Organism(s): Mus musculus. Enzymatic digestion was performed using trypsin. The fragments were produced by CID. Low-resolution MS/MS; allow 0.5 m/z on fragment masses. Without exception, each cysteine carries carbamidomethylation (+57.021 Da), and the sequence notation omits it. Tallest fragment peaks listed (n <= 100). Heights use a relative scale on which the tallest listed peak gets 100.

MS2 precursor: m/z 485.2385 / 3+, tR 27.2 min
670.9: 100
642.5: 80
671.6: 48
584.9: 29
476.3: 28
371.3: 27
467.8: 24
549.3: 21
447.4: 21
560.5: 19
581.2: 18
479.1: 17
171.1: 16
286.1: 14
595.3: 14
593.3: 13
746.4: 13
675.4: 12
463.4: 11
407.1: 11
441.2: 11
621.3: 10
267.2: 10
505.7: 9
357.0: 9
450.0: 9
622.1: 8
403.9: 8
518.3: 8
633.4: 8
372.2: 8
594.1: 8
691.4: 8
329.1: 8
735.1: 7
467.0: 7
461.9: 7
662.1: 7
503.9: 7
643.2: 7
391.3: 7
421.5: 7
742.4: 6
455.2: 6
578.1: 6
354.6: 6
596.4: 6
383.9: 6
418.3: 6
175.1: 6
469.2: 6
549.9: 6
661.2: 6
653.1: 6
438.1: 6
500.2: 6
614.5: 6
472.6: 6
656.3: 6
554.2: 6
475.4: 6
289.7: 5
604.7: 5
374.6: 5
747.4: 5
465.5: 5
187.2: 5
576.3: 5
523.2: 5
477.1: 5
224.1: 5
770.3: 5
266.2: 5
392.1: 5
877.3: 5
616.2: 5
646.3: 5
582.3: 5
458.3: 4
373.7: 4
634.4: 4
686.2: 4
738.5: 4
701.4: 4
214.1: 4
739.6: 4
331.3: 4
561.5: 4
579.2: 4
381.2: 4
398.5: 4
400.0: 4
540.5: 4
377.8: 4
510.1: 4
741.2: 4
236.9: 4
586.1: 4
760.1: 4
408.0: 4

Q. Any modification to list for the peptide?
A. Yep: a heavy SILAC label on K14.

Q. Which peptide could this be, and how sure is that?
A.
- LGDASTYADGVHNK[+6.0201]	99%

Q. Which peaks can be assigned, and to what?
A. 171.1 is b2; 267.2 is y2; 286.1 is b3; 357.0 is b4; 476.3 is b10^2; 505.7 is y9^2; 549.3 is y10^2; 560.5 is y5; 561.5 is y5 isotope; 584.9 is y11^2; 633.4 is y12-18^2; 642.5 is y12^2; 670.9 is y13^2; 675.4 is y6; 746.4 is y7; 747.4 is y7 isotope

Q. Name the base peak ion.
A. The signal at m/z 670.9 corresponds to y13^2, namely the last 13 residues (GDASTYADGVHNK), charge 2+.

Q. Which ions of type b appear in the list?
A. b2, b3, b4 and b10.

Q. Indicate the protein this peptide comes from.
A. Apolipoprotein A-IV (Apoa4, P06728), residues 66 to 79.